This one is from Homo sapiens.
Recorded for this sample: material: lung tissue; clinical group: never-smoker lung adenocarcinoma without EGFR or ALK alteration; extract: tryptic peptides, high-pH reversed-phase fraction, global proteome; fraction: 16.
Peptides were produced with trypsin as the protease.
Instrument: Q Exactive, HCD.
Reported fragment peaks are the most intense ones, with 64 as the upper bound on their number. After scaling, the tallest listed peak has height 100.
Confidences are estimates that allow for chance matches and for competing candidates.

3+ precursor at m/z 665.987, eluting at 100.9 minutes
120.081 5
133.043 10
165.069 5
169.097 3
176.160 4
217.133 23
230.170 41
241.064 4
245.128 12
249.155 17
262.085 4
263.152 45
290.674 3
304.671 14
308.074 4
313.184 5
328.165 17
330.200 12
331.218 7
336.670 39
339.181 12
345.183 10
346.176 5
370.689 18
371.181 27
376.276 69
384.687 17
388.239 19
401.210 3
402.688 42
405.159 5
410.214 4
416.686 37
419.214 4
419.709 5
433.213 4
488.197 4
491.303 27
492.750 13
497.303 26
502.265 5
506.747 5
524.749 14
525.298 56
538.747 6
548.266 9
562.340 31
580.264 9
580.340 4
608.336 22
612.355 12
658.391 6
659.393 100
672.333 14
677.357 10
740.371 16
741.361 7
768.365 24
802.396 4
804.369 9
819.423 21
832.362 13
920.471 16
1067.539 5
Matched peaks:
y4+	659.393
y1+	376.276
b3+	525.298
b3++	263.152
cleaved tag	230.170
b4++	336.670
b5++	416.686
y3+	562.340
y2+	491.303
a3+	497.303
b5-CH4SO+	768.365
internal PF-CO	217.133
b4-CH4SO+	608.336
y5+	819.423
b2+	388.239
internal PFT-H2O	328.165
y6+	920.471
b4+	672.333
b5+	832.362
y4++	330.200
internal PF	245.128
imm C(cam)	133.043
b8-H2O++	580.264
a5+	804.369
b1+	331.218
b7++	538.747
internal PFT	346.176
y7+	1067.539
imm F	120.081
internal C(cam)PF	405.159
internal TC(cam)	262.085
y5-NH3+	802.396
internal M(ox)C(cam)	308.074
y5++	410.214
internal PA	169.097
y5-H2O++	401.210
Leading candidate: (tmt)-TGHM(ox)C(cam)PFTC(cam)PADK(tmt)
Match probability: 99%
Modified residues: a TMT 6/10/11-plex tag on the N-terminus, oxidation on M4, carbamidomethylation on C5, carbamidomethylation on C9 and a TMT 6/10/11-plex tag on K13 | Calculated mass: 1994.9418 Da | Share of listed intensity explained: 72% | Backbone bonds with an ion: 12 of 12 | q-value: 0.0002 | Protein's organism: Homo sapiens | Order not shown by the fragments: none